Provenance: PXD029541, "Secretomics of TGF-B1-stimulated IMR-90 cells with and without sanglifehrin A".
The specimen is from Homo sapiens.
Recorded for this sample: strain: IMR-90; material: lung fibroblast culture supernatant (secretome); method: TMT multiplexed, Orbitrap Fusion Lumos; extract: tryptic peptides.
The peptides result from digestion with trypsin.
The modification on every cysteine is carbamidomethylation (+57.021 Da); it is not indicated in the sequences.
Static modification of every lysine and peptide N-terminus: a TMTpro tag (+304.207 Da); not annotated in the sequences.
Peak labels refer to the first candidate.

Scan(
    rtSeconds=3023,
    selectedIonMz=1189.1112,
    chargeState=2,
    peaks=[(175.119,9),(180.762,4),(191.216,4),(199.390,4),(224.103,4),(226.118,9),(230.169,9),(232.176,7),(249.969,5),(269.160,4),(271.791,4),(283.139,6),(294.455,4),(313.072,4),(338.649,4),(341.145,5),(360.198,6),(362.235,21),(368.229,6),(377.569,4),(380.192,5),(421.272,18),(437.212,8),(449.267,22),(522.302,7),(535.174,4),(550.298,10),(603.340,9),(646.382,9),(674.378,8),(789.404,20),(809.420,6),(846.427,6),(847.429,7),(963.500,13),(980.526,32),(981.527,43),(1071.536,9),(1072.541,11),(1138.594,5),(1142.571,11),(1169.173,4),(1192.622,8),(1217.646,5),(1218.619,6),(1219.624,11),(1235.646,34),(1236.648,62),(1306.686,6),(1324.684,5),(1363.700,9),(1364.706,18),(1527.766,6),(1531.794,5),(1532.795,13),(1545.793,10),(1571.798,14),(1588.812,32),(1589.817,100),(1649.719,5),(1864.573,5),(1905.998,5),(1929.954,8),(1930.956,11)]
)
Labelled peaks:
175.119  y1
226.118  int(PQ)
283.139  int(GPQ)
341.145  int(PGAD)
360.198  y3
362.235  b1
380.192  int(PGPQ)
421.272  a2
437.212  int(PGPQG)
449.267  b2
550.298  int(PGPQGI)
603.340  b4
646.382  a5
674.378  b5
789.404  b6
809.420  y8-NH3
846.427  b7
963.500  y10-NH3
980.526  y10
1071.536  b10
1072.541  b10 iso1
1138.594  y12
1142.571  b11
1217.646  y13-H2O
1218.619  y13-NH3
1235.646  y13
1306.686  y14
1363.700  y15
1531.794  y17
1571.798  y18-NH3
1588.812  y18
1929.954  b20-NH3
1930.956  b20-NH3 iso1
Ranked matches: {"GSPGADGPAGAPGTPGPQGIAGQR": "99%"}
PTMs: only the fixed ones
Chemical formula: C94[13C]7H162N30[15N]2O34
Error: -1.2 ppm
Backbone bonds with an ion: 13 of 23
From protein: Collagen alpha-1(I) chain (COL1A1, P02452)
Protein positions: 935-958